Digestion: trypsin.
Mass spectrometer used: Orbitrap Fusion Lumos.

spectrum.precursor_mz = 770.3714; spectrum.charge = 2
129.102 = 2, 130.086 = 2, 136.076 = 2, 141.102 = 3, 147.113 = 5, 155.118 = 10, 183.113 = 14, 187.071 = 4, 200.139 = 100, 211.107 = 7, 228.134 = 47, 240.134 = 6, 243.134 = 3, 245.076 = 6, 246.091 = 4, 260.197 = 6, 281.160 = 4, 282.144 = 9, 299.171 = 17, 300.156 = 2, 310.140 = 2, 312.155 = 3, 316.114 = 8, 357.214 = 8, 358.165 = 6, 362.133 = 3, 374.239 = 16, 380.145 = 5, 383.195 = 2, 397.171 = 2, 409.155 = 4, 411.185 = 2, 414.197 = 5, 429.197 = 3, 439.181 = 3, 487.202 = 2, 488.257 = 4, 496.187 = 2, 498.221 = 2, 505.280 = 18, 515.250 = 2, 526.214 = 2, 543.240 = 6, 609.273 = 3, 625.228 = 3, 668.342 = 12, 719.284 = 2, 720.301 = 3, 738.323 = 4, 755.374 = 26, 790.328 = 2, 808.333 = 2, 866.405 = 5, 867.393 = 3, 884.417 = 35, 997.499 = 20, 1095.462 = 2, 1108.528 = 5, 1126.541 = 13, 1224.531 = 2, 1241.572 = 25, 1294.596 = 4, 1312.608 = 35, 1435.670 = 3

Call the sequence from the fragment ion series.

The precursor at m/z 770.3714, charge 2+, has a neutral mass of 1538.728 Da.

y series, C-terminal end first, starting from the mass of water plus a proton (19.018):
y1 147.113: +128.095 = K
y2 260.197: +113.084 = L/I
y3 374.239: +114.042 = N
y4 505.280: +131.041 = M
y5 668.342: +163.062 = Y
y6 755.374: +87.032 = S
y7 884.417: +129.043 = E
y8 997.499: +113.082 = L/I
y9 1126.541: +129.042 = E
y10 1241.572: +115.031 = D
y11 1312.608: +71.036 = A
From the last y ion up to MH+: 227.13 = a gap that could be A + R, or L/I + N, or Q + V

b-ion series, N-terminus onward, starting at 1.007 (a proton):
b2 228.134: +227.127 = a gap that could be A + R, or L/I + N, or Q + V
b3 299.171: +71.037 = A
b4 414.197: +115.026 = D
b5 543.240: +129.043 = E

Result: <227.127>ADELESYMNLK, incomplete where a mass is shown. Any L could be I.

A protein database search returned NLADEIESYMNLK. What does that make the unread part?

- NL: calculated 227.127, observed 227.127
Its calculated mass is 1538.729 Da, and the precursor gives 1538.728.

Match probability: 99%
Ions assigned: y1 +K (147.113) | y2 +L (260.197) | y3 +N (374.239) | y4 +M (505.280) | y5 +Y (668.342) | y6 +S (755.374) | y7 +E (884.417) | y8 +I (997.499) | y9 +E (1126.541) | y10 +D (1241.572) | y11 +A (1312.608) | b2 +NL (228.134) | b3 +A (299.171) | b4 +D (414.197) | b5 +E (543.240) | y1-H2O (129.102) | y1-NH3 (130.086) | y3-NH3 (357.214) | y4-NH3 (488.257) | y7-H2O (866.405) | y7-NH3 (867.393) | y9-H2O (1108.528) | y11-H2O (1294.596) | b2-NH3 (211.107) | b3-H2O (281.160) | b3-NH3 (282.144) | b4-NH3 (397.171) | b5-NH3 (526.214) | a2 (200.139) | internal AD (187.071) | internal EI (243.134) | internal DE (245.076) | internal MN (246.091) | internal LAD (300.156) | internal ADE (316.114) | internal ESY-H2O (362.133) | internal ESY (380.145) | internal YMN (409.155) | internal LADE (429.197) | internal DEIE (487.202) | internal SYMN (496.187) | imm. Y (136.076)